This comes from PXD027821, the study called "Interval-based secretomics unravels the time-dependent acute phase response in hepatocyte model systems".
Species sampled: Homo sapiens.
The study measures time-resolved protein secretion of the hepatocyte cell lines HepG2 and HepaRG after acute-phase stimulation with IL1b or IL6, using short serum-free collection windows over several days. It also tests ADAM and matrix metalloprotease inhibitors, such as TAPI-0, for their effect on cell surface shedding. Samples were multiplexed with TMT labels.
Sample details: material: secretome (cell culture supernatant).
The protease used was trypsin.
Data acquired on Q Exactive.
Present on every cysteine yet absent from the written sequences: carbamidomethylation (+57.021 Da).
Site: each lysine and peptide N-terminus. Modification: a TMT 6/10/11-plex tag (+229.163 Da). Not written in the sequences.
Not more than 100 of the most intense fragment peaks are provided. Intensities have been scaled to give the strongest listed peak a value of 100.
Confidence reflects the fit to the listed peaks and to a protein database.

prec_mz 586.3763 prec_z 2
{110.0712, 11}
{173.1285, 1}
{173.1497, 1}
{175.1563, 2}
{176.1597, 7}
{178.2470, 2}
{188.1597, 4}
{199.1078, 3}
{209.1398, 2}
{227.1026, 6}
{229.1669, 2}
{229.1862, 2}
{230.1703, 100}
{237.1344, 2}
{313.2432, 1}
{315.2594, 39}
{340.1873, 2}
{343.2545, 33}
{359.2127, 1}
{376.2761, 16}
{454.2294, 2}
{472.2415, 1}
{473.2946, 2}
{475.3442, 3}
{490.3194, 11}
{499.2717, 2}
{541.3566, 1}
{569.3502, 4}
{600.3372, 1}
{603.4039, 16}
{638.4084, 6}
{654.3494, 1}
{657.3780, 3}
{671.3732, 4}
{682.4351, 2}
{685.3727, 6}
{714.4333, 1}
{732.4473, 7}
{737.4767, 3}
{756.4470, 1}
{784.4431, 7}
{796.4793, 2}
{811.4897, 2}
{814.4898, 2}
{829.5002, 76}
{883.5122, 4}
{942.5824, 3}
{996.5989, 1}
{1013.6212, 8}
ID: IPELGGK (confidence 0.99)
Chemical formula: C48[13C]8H96N10[15N]2O14 | Calculated mass: 1170.7378 Da | Error: +0.2 ppm | Share of listed intensity explained: 77% | Bonds covered: 5 of 6 | Protein: Histone-lysine N-methyltransferase 2C (KMT2C, Q8NEZ4) | Position in protein: 1512-1518
Fragment matches: 199.11 is int(PE-CO), 227.10 is int(PE), 230.17 is intact tag, 315.26 is a1, 340.19 is int(PEL), 343.25 is b1, 376.28 is y1, 454.23 is int(PELGG), 473.29 is y3-NH3, 490.32 is y3, 541.36 is a3, 569.35 is b3, 603.40 is y4, 682.44 is b4, 714.43 is y5-H2O, 732.45 is y5, 796.48 is b6, 811.49 is y6-H2O, 829.50 is y6